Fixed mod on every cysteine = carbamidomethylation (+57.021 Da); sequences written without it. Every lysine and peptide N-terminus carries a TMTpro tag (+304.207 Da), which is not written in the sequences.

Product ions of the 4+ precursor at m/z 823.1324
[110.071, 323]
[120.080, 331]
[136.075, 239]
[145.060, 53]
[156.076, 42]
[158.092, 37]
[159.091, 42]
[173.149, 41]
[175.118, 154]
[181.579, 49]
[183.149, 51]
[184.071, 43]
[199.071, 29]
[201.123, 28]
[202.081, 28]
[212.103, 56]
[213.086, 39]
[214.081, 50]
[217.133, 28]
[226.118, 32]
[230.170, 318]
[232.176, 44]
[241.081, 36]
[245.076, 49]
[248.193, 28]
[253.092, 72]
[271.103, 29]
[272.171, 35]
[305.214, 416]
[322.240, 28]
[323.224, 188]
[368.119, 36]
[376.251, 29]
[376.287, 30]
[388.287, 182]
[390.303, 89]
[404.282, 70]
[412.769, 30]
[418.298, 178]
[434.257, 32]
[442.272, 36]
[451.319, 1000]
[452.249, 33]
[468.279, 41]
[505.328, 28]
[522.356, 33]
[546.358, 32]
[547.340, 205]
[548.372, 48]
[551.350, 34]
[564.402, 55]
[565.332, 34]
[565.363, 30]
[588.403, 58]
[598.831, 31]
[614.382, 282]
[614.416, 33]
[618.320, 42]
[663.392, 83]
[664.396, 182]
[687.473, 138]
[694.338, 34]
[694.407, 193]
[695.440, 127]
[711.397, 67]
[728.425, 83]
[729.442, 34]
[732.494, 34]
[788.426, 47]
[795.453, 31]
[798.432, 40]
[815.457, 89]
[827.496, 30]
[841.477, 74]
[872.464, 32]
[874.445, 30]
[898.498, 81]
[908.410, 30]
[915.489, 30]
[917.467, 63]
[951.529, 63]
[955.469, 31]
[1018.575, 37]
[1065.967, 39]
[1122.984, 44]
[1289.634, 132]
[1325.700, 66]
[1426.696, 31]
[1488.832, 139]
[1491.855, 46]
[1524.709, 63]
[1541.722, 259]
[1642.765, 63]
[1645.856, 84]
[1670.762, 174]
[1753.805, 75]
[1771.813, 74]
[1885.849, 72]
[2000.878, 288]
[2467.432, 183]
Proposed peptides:
  LEFFGFEDHDETGGDEGGSGSSNYK 99%
Mods: only the fixed ones
Molecular formula: C131[13C]14H207N31[15N]4O52
Calculated mass: 3288.4980 Da
Precursor error: +0.7 ppm
Explained intensity: 56%
Protein: Wings apart-like protein homolog (Wapl, Q65Z40)
Residues: 434-458
Observed mass: 3288.500 Da
Identified fragments: 110.071 H immonium; 120.080 F immonium; 136.075 Y immonium; 145.060 internal GS; 184.071 internal SN-H2O; 202.081 internal SN; 245.076 internal ED; 253.092 internal DH; 305.214 intact tag; 368.119 internal DHD; 390.303 a1; 418.298 b1; 451.319 y1; 547.340 b2; 614.382 y2; 694.407 b3; 711.397 y3-NH3; 728.425 y3; 798.432 y4-NH3; 815.457 y4; 841.477 b4; 898.498 b5; 1122.984 y19^2+; 1289.634 b8; 1426.696 b9; 1541.722 b10; 1642.765 a11; 1670.762 b11; 1753.805 b12-H2O; 1771.813 b12; 1885.849 b14; 2000.878 b15

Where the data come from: The biological source of the sample is Mus musculus. The sample: material: chondrocytes; extract: total protein (unenriched); fraction: 12. Digest: trypsin. Instrument used: Orbitrap Fusion Lumos.